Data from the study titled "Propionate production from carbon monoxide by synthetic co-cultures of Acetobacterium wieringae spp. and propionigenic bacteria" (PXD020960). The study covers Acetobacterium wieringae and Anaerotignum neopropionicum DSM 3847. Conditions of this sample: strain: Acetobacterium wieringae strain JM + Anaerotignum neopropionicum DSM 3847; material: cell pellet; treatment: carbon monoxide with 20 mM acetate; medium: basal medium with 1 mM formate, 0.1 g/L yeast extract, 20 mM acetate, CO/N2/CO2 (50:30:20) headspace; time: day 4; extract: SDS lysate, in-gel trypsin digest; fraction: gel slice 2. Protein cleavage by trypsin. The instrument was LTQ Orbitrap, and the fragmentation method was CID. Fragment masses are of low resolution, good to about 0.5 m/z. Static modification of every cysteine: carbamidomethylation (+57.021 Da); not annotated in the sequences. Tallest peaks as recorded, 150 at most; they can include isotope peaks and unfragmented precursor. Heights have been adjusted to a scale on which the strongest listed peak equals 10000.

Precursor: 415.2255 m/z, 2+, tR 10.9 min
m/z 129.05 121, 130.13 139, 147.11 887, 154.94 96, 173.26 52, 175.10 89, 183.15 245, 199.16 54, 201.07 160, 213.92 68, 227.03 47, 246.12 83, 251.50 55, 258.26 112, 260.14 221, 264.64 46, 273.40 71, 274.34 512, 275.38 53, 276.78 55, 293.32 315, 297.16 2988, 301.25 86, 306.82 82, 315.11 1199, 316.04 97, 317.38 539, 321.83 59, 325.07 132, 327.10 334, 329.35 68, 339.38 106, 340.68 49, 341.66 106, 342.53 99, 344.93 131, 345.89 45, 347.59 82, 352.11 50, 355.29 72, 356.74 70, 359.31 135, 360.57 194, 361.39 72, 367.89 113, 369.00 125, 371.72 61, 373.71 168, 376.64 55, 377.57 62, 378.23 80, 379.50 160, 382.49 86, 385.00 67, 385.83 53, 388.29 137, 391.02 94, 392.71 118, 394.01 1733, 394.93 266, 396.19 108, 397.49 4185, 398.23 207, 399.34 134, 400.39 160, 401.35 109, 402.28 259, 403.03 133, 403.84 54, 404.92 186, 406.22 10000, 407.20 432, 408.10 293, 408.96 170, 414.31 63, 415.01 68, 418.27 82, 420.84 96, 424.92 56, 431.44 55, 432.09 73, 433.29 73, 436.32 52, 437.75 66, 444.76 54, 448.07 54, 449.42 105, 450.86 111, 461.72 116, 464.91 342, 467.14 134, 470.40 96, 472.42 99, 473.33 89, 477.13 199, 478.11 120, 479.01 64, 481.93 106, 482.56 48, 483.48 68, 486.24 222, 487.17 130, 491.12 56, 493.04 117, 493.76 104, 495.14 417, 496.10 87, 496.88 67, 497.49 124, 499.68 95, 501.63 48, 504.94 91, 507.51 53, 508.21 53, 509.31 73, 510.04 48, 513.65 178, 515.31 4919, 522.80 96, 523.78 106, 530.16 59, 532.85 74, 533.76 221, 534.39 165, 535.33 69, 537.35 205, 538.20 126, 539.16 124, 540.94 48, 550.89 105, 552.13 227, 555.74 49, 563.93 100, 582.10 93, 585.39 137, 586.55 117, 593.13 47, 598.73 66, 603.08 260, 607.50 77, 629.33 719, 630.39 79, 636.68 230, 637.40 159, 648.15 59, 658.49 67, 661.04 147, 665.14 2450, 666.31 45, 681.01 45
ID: EANPTGIK (prob. 99%)
Precursor mass error: +2.8 ppm
Share of listed intensity explained: 48%
Observed mass: 828.436 Da
Fragment matches: 147.11 = y_1, 183.15 = b_2-H2O, 260.14 = y_2, 297.16 = b_3-H2O, 315.11 = b_3, 406.22 = parent-H2O++, 495.14 = b_5-H2O, 496.10 = b_5-H2O M+1, 515.31 = y_5, 552.13 = b_6-H2O, 629.33 = y_6, 630.39 = y_6 M+1